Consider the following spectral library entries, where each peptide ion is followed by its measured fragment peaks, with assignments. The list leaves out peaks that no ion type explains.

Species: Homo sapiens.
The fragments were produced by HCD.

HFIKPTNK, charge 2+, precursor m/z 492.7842
1. 110.07/100.0 imm H
2. 120.08/4.5 imm F
3. 129.10/33.9 y1-18
4. 130.09/6.0 y1-17
5. 147.11/12.1 y1
6. 171.11/2.1 internal-PT-28
7. 181.10/2.2 internal-PT-18
8. 199.11/2.3 internal-PT
9. 242.19/2.3 internal-IK
10. 243.14/2.4 y2-18
11. 244.13/6.0 y2-17
12. 257.14/56.5 a2
13. 261.16/17.0 y2
14. 285.13/78.9 b2
15. 295.14/2.4 internal-PTN-18
16. 313.15/5.5 internal-PTN
17. 353.70/2.4 b6-18^2
18. 362.20/5.0 y3
19. 380.21/23.8 b3-18
20. 398.22/17.7 b3
21. 411.22/6.9 b7-17^2
22. 419.73/3.9 b7^2
23. 441.24/16.7 y4-18
24. 442.23/13.2 y4-17
25. 459.25/68.3 y4
26. 483.78/18.4 prec-18^2
27. 484.28/19.9 prec-18^2 iso1
28. 508.30/2.0 b4-18
29. 526.31/5.2 b4
30. 569.34/7.7 y5-18
31. 570.32/5.2 y5-17
32. 587.35/20.9 y5
33. 682.43/8.4 y6-18
34. 683.41/6.5 y6-17
35. 700.44/39.3 y6
36. 706.41/3.3 b6-18
37. 724.41/4.4 b6
38. 830.48/7.2 y7-17
39. 838.45/5.8 b7
40. 847.50/35.1 y7
ID confidence: high

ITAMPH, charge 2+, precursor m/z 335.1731
1. 110.07/12.8 imm H
2. 156.08/26.3 y1
3. 187.14/18.8 a2
4. 215.14/7.8 b2
5. 235.12/38.4 y2-18
6. 253.13/100.0 y2
7. 384.17/3.4 y3
8. 455.20/4.3 y4
9. 556.25/18.3 y5
ID confidence: high

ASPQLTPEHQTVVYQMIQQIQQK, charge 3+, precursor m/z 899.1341
1. 129.10/9.8 y1-18
2. 130.09/12.7 y1-17
3. 136.08/29.6 imm Y
4. 147.11/22.8 y1
5. 226.12/90.7 internal-PQ
6. 242.15/17.7 internal-QL
7. 257.12/19.5 internal-QQ
8. 257.16/19.3 y2-18
9. 258.14/31.0 y2-17
10. 275.17/36.6 y2
11. 292.13/41.2 internal-YQ
12. 339.20/37.0 internal-PQL
13. 370.21/20.5 internal-IQQ
14. 373.19/10.5 internal-QMI
15. 384.19/11.8 b4
16. 385.22/48.5 y3-18
17. 386.20/60.8 y3-17
18. 391.20/16.4 internal-VYQ
19. 403.23/48.1 y3
20. 423.17/15.0 internal-YQM
21. 440.25/21.8 internal-PQLT
22. 497.27/18.9 b5
23. 501.25/12.2 internal-QMIQ
24. 516.31/61.7 y4
25. 580.31/16.6 b6-18
26. 598.32/23.5 b6
27. 627.34/25.0 y5-17
28. 636.32/17.9 b12-18^2
29. 644.37/53.8 y5
30. 645.83/13.8 y10-17^2
31. 685.85/13.1 b13-18^2
32. 692.34/18.0 internal-PEHQTV
33. 694.86/17.9 b13^2
34. 755.40/49.9 y6-17
35. 772.43/100.0 y6
36. 776.39/9.6 b14^2
37. 831.92/9.1 b15-17^2
38. 840.42/16.6 b15^2
39. 868.49/10.4 y7-17
40. 885.51/97.3 y7
41. 905.94/9.8 b16^2
42. 999.53/10.5 y8-17
43. 1016.55/82.3 y8
44. 1049.55/20.3 y17^2
45. 1050.04/28.8 y17^2 iso1
46. 1100.06/13.5 y18^2
47. 1100.56/24.6 y18^2 iso1
48. 1127.59/22.0 y9-17
49. 1144.61/47.0 y9
50. 1156.62/12.3 y19^2
51. 1289.65/21.1 b12
52. 1290.65/25.6 y10-17
53. 1307.68/54.2 y10
54. 1388.72/29.4 b13
55. 1389.71/29.5 y11-17
56. 1406.75/20.7 y11
57. 1407.75/21.0 y11 iso1
58. 1551.79/9.0 b14
ID confidence: high